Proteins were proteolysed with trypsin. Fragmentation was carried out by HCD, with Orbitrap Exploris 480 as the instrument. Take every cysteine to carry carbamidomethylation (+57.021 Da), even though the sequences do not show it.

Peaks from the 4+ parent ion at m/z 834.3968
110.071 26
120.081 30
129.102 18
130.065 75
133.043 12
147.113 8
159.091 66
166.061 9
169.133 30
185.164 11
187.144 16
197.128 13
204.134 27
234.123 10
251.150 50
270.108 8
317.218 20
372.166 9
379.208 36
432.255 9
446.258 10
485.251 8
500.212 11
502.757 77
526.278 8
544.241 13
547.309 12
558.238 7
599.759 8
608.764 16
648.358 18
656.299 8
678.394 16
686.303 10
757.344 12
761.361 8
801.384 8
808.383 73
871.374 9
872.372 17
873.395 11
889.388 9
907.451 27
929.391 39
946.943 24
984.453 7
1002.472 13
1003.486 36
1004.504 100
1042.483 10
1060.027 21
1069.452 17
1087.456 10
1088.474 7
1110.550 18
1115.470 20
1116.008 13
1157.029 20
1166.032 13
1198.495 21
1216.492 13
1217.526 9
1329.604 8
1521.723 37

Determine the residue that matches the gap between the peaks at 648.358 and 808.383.
The interval measures 160.025 and matches cysteine (C) with carbamidomethylation, residue mass 160.031.

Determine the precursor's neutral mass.
3333.558 Da = 4 × (m/z − 1.00728).

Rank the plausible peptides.
- LHQFCADGWTILFSHPGDFTPVCTTELGK (almost certain, 99%)

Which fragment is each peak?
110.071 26 immonium H
120.081 30 immonium F
129.102 18 y1-H2O
130.065 75 ?
133.043 12 immonium C(cam)
147.113 8 y1
159.091 66 immonium W
166.061 9 ?
169.133 30 internal PV-CO
185.164 11 ?
187.144 16 ?
197.128 13 internal PV
204.134 27 y2
234.123 10 ?
251.150 50 b2
270.108 8 internal PGD
317.218 20 y3
372.166 9 internal FSH
379.208 36 b3
432.255 9 ?
446.258 10 y4
485.251 8 internal LFSH
500.212 11 ?
502.757 77 y9^2+
526.278 8 b4
544.241 13 ?
547.309 12 y5
558.238 7 b9^2+
599.759 8 b10-H2O^2+
608.764 16 b10^2+
648.358 18 y6
656.299 8 b11-H2O^2+
678.394 16 ?
686.303 10 b5
757.344 12 b6
761.361 8 y14^2+
801.384 8 ?
808.383 73 y7
871.374 9 ?
872.372 17 b7
873.395 11 ?
889.388 9 ?
907.451 27 y8
929.391 39 b8
946.943 24 y17^2+
984.453 7 b17^2+
1002.472 13 ?
1003.486 36 y18^2+
1004.504 100 y9
1042.483 10 ?
1060.027 21 y19^2+
1069.452 17 ?
1087.456 10 ?
1088.474 7 ?
1110.550 18 y20^2+
1115.470 20 b9
1116.008 13 ?
1157.029 20 b20-H2O^2+
1166.032 13 b20^2+
1198.495 21 b10-H2O
1216.492 13 ?
1217.526 9 ?
1329.604 8 b11
1521.723 37 y14

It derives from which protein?
Peroxiredoxin (LOC100820616, I1KRJ7, Glycine max), residues 24 to 52 (shared; other genes: 2).